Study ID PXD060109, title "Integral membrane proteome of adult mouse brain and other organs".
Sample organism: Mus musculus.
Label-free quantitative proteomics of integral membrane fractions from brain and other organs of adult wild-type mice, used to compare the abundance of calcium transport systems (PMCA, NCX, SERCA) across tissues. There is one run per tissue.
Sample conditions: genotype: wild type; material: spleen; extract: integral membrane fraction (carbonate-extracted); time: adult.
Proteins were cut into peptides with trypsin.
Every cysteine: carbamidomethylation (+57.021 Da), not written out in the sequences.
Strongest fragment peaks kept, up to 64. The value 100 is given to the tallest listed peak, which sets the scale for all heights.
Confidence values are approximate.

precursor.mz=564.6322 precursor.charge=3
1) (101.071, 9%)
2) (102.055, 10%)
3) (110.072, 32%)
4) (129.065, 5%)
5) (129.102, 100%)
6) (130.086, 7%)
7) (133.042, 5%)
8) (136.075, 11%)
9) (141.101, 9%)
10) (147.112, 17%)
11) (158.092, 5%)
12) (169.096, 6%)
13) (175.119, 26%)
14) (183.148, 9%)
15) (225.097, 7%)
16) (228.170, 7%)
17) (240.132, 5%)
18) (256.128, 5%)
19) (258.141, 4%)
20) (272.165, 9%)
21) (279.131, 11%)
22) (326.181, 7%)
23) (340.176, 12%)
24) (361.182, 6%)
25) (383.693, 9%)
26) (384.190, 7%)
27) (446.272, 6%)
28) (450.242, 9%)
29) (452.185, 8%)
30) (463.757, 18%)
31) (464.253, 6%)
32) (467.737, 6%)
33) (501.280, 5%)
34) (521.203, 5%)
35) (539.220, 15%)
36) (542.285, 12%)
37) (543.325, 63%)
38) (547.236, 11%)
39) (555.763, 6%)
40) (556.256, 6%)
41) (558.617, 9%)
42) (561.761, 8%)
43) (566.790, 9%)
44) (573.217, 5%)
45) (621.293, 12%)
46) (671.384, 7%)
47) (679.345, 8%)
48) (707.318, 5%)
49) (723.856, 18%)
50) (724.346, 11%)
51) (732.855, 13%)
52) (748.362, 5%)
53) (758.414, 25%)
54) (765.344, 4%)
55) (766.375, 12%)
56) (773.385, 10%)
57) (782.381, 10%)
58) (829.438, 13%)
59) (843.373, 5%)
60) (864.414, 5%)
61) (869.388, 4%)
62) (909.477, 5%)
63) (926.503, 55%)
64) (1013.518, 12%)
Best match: KVGGAEHSPASQPSLAR
Probability: 0.99
Modified residues: none
Theoretical neutral mass: 1690.8751 Da
Precursor mass error: -0.2 ppm
Cleavages seen: 12 of 16
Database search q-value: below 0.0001
Protein: Lipase maturation factor 1 (Lmf1, Q3U3R4)
Location: 19-35
Neutral mass: 1690.875 Da
Peak identities:
* 175.119 = y1 +R
* 446.272 = y4 +SLA
* 543.325 = y5 +P
* 272.165 = y5 2+
* 671.384 = y6 +Q
* 758.414 = y7 +S
* 829.438 = y8 +A
* 926.503 = y9 +P
* 463.757 = y9 2+
* 1013.518 = y10 +S
* 732.855 = y15 2+
* 782.381 = y16 2+ +V
* 228.170 = b2 +KV
* 542.285 = b6
* 679.345 = b7 +H
* 340.176 = b7 2+
* 766.375 = b8 +S
* 383.693 = b8 2+
* 467.737 = b10 2+ +PA
* 723.856 = b15 2+
* 158.092 = y1-NH3
* 909.477 = y9-NH3
* 566.790 = y11-H2O 2+
* 724.346 = y15-NH3 2+
* 773.385 = y16-H2O 2+
* 748.362 = b8-H2O
* 558.617 = precursor-H2O 3+
* 129.065 = internal GA
* 141.101 = internal PA-CO
* 169.096 = internal PA
* 225.097 = internal HS
* 256.128 = internal SPA
* 101.071 = immonium Q
* 102.055 = immonium E
* 110.072 = immonium H